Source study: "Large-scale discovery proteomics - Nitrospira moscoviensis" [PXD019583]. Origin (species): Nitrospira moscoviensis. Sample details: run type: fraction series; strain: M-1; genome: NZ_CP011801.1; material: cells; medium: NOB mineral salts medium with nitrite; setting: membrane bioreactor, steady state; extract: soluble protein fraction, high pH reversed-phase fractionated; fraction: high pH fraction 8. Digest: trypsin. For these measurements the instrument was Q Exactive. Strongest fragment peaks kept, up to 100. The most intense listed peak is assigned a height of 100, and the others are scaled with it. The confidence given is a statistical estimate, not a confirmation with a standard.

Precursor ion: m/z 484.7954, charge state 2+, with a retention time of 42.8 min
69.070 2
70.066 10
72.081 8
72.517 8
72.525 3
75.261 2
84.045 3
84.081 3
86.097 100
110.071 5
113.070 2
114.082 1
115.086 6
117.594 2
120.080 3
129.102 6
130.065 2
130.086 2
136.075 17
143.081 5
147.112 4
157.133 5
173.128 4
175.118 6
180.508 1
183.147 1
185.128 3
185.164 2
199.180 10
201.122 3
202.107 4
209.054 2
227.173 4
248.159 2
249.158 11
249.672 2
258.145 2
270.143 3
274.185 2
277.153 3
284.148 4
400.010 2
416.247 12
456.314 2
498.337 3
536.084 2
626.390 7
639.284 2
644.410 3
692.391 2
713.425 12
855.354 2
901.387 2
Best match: AALSGAPLLR
Match confidence: 0.99
Next best: none
Modified residues: none | Monoisotopic mass: 967.5815 Da | Matched intensity: 56% | Protein match: Endonuclease MutS2 (mutS, A0A0K2GA17) | Residues: 755-764 | Precursor neutral mass: 967.576 Da
Assigned peaks: 70.066 is imm(P); 86.097 is imm(L/I); 115.086 is a2; 143.081 is b2; 157.133 is int(AL-CO); 173.128 is int(LS-CO); 175.118 is y1; 185.128 is int(AL); 199.180 is int(LL-CO); 201.122 is int(LS); 227.173 is int(LL); 258.145 is int(LSG); 498.337 is y4; 626.390 is y6; 713.425 is y7